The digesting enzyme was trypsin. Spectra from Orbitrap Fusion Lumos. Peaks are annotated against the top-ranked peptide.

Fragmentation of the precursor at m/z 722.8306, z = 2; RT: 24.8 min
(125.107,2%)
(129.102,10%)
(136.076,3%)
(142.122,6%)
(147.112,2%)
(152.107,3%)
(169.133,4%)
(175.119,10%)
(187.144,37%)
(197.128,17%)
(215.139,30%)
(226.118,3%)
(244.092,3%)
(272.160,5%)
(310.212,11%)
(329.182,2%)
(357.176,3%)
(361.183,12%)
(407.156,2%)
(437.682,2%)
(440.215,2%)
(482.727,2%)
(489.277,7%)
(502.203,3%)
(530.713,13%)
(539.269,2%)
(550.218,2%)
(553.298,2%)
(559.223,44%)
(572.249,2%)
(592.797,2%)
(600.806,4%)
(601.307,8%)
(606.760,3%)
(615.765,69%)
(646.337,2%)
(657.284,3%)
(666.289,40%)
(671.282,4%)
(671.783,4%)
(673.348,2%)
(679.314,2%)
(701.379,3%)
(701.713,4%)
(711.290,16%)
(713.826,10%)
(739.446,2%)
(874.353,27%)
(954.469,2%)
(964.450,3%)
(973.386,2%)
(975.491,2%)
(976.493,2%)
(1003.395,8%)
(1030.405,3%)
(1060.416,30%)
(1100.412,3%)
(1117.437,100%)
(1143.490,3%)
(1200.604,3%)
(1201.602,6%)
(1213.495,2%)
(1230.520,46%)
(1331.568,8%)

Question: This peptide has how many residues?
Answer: Residues: 12.

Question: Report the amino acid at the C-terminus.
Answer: R, that is, arginine.

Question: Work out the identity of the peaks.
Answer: [(1117.44, "y9"), (615.77, "y10^2"), (1230.52, "y10"), (559.22, "y9^2"), (666.29, "y11^2"), (187.14, "a2"), (1060.42, "y8"), (215.14, "b2"), (874.35, "y6"), (197.13, "b2-18"), (711.29, "y5"), (530.71, "y8^2"), (361.18, "y3"), (310.21, "b3-18"), (175.12, "y1"), (713.83, "parent-18^2"), (1003.40, "y7"), (1331.57, "y11"), (489.28, "y4"), (272.16, "int. TLG"), (606.76, "y10-18^2"), (357.18, "int. LGGE"), (657.28, "y11-18^2"), (1100.41, "y9-17"), (244.09, "int. GGE"), (136.08, "imm(Y)"), (502.20, "y7^2"), (437.68, "y6^2"), (1213.50, "y10-17"), (329.18, "int. TLGG"), (407.16, "int. GGEY"), (550.22, "y9-18^2"), (553.30, "b6-18")]

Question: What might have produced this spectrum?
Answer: LTLGGEYC[Cysteinyl]KGER
Match probability: 90%
Also possible: nothing close

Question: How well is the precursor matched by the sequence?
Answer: m/z (calc) = 722.8316; error = -1.4 ppm.

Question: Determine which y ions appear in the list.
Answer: y1, y3, y4, y5, y6, y7, y8, y9, y10 and y11.

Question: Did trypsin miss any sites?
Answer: The sequence shows 1: after K9.